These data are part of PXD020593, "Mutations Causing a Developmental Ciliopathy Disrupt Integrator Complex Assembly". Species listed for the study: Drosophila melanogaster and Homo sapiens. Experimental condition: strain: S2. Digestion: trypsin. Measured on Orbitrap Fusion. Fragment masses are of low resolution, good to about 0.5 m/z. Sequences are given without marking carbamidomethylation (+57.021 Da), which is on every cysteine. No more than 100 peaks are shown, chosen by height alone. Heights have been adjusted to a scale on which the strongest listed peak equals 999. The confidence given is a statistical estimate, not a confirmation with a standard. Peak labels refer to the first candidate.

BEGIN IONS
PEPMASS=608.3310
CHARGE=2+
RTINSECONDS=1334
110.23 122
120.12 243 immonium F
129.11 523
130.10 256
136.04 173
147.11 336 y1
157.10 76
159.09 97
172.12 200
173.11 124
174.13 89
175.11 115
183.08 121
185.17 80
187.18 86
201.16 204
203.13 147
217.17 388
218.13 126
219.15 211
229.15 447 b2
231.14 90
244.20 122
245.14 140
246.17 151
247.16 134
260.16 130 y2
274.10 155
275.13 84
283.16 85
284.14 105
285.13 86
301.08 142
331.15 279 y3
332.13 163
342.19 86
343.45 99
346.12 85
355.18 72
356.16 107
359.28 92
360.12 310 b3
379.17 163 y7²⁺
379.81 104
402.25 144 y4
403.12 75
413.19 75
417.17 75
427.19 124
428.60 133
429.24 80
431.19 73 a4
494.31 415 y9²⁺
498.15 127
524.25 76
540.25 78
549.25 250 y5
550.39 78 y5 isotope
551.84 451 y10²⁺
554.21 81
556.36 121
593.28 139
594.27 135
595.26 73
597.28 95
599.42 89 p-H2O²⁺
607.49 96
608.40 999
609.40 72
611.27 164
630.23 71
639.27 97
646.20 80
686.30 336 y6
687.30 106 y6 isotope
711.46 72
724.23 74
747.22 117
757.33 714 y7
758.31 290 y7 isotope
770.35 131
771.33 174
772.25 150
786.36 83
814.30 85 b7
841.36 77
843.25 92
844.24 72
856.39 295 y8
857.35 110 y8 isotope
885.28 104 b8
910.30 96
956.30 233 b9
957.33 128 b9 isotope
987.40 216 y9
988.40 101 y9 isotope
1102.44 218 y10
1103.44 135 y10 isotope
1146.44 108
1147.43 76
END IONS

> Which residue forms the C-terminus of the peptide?
That is lysine (K).

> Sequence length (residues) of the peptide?
Peptide length = 11 residues.

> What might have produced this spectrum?
IDMVAHFAALK (confidence 99%)

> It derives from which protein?
UDP-glucose 4-epimerase (Gale, Q9W0P5, Drosophila melanogaster), residues 83 to 93.

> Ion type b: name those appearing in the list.
b2, b3, b7, b8 and b9.

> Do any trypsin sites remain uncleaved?
There are none.

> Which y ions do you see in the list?
y1, y2, y3, y4, y5, y6, y7, y8, y9 and y10.